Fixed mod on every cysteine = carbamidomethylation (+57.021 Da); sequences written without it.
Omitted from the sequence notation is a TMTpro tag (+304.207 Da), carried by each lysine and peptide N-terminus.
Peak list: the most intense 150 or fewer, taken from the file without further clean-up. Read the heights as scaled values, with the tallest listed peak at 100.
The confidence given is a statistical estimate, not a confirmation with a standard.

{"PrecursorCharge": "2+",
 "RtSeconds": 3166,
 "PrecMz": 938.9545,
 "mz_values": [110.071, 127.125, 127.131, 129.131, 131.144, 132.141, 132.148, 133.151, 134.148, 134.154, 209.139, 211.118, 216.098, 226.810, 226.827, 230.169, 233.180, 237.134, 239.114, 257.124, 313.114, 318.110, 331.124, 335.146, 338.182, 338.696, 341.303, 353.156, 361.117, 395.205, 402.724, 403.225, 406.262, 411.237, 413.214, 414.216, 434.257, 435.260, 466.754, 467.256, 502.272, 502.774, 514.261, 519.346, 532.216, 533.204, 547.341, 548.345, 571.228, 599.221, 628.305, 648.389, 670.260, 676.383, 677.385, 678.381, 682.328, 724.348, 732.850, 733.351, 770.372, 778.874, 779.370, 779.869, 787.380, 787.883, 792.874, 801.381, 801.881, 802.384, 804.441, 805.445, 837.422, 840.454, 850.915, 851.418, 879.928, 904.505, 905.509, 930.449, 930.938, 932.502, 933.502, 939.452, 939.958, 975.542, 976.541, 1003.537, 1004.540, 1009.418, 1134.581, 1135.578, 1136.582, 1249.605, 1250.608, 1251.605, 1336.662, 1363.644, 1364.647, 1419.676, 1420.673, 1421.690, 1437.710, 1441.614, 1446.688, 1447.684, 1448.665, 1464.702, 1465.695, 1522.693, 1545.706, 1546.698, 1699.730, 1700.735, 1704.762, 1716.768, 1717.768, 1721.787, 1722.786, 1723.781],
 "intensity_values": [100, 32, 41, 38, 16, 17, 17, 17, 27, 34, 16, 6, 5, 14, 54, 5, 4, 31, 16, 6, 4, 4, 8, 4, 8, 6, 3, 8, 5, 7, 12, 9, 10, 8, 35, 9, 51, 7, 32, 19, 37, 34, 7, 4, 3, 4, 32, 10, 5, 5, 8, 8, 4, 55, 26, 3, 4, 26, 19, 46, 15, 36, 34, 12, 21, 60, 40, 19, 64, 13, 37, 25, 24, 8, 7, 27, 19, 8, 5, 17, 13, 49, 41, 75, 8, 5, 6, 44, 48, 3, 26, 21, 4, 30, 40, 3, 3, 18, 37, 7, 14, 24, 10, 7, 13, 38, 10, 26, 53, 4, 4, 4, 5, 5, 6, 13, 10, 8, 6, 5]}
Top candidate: ELEQQAMDNTHVGT
How sure: high, 99%
PTMs: only the fixed ones; Calculated mass: 1875.8957 Da; Explained intensity: 54%; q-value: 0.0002; Residues the ladder does not order: G13-T14
Peak assignments: 110.071 [immonium H] | 127.125 [reporter] | 127.131 [reporter] | 129.131 [reporter] | 131.144 [reporter] | 132.141 [reporter] | 132.148 [reporter] | 133.151 [reporter] | 134.148 [reporter] | 134.154 [reporter] | 209.139 [int(HV-CO)] | 211.118 [int(TH-CO)] | 216.098 [int(NT)] | 237.134 [int(HV)] | 239.114 [int(TH)] | 257.124 [int(QQ)] | 313.114 [int(DNT-H2O)] | 318.110 [int(AMD)] | 331.124 [int(DNT)] | 335.146 [int(NTH-H2O)] | 338.182 [int(THV)] | 353.156 [int(NTH)] | 361.117 [int(MDN)] | 395.205 [y4-H2O] | 406.262 [a1] | 413.214 [y4] | 414.216 [y4 isotope] | 434.257 [b1] | 435.260 [b1 isotope] | 514.261 [y5] | 519.346 [a2] | 547.341 [b2] | 548.345 [b2 isotope] | 628.305 [y6] | 648.389 [a3] | 676.383 [b3] | 677.385 [b3 isotope] | 792.874 [b11-NH3++] | 801.381 [b11++] | 804.441 [b4] | 805.445 [b4 isotope] | 850.915 [b12++] | 904.505 [a5] | 905.509 [a5 isotope] | 930.449 [p-NH3++] | 932.502 [b5] | 933.502 [b5 isotope] | 975.542 [a6] | 1003.537 [b6] | 1004.540 [b6 isotope] | 1134.581 [b7] | 1135.578 [b7 isotope] | 1136.582 [b7 2nd isotope] | 1249.605 [b8] | 1250.608 [b8 isotope] | 1251.605 [b8 2nd isotope] | 1363.644 [b9] | 1446.688 [b10-H2O] | 1464.702 [b10]

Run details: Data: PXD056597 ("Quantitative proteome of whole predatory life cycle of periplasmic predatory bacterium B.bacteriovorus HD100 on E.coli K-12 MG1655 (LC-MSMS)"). Sample species: Bdellovibrio bacteriovorus HD100. Sample details: strain: HD100 and K-12 MG1655; material: cell pellet; genotype: wild type; medium: Ca/HEPES buffer. The digesting enzyme was trypsin. Instrument of acquisition: Orbitrap Fusion Lumos.